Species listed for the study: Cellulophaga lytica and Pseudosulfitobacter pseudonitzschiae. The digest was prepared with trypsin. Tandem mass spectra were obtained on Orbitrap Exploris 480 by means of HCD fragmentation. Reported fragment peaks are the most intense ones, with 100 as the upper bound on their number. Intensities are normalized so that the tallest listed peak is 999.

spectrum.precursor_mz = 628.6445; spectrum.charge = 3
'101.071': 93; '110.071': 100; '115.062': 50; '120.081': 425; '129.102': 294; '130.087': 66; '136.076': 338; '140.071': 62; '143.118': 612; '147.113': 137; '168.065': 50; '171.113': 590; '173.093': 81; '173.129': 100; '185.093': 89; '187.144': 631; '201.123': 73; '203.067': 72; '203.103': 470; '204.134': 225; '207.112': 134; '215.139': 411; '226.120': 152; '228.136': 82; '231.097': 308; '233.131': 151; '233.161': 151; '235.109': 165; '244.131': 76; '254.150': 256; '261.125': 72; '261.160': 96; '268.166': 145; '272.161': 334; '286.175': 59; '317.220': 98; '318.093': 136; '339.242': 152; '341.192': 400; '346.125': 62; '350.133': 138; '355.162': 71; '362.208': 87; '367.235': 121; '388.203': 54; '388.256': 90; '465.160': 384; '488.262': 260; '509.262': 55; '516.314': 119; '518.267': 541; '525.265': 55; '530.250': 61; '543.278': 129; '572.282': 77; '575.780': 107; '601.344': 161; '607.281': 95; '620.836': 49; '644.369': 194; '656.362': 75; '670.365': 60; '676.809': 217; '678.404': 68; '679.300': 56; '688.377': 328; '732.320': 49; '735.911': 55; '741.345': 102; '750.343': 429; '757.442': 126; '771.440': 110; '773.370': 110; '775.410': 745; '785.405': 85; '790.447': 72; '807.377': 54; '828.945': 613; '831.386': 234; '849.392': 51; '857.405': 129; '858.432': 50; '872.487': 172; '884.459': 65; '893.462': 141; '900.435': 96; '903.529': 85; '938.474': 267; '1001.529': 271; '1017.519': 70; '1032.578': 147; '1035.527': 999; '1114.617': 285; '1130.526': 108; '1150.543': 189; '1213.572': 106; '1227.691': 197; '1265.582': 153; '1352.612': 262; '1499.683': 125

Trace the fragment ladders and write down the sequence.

Converting the precursor at m/z 628.6445 (3+) to neutral mass gives 1882.912 Da.

y series | from C-terminus | start H2O + H+ (19.018):
y1 147.113: +128.095 = K
y2 204.134: +57.021 = G
y3 341.192: +137.058 = H
y4 488.262: +147.070 = F
y5 601.344: +113.082 = L/I
y6 688.377: +87.033 = S
y7 775.410: +87.033 = S
y8 938.474: +163.064 = Y
y9 1035.527: +97.053 = P
y10 1150.543: +115.016 = D
y11 1265.582: +115.039 = D
y12 1352.612: +87.030 = S
y13 1499.683: +147.071 = F
Subtract the last y ion from the whole peptide (MH+): 384.24 = unidentified residues

Start at 1.007 (a proton) and follow the b series from the N-terminus:
b2 171.113: +170.106 = a gap consistent with A + V, or G + L/I
b3 272.161: +101.048 = T
b(n) 849.392: +577.231 = unidentified residues

Joining the ladders at b 272.161 and y 1499.683: 113.08 = L/I

From these steps alone: <gap 170.106>TLFSDDPYSSLFHGK. L = Leu or Ile.

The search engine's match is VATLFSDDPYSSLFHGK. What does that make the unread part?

170.106: VA, 170.106 by calculation
The peptide's calculated mass is 1882.910 Da.

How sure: 99%
Annotation:
110.07,imm(H)
120.08,imm(F)
129.10,y1-H2O
130.09,y1-NH3
136.08,imm(Y)
143.12,a2
147.11,y1
171.11,b2
173.09,internal AT
173.13,internal SL-CO
187.14,internal TL-CO
201.12,internal SL
203.07,internal SD
204.13,y2
207.11,internal FS-CO
215.14,internal TL
235.11,internal FS
254.15,b3-H2O
261.13,internal PY
261.16,internal LF
268.17,internal ATL-H2O
272.16,b3
286.18,internal ATL
318.09,internal SDD
341.19,y3
350.13,internal FSD
362.21,internal TLF
367.24,b4-H2O
465.16,internal FSDD
488.26,y4
509.26,y9-H2O++
518.27,y9++
575.78,y10++
601.34,y5
670.37,y6-H2O
676.81,y12++
688.38,y6
741.35,y13-H2O++
750.34,y13++
775.41,y7
831.39,b8-H2O
849.39,b8
857.41,y15++
938.47,y8
1017.52,y9-H2O
1035.53,y9
1150.54,y10
1265.58,y11
1352.61,y12
1499.68,y13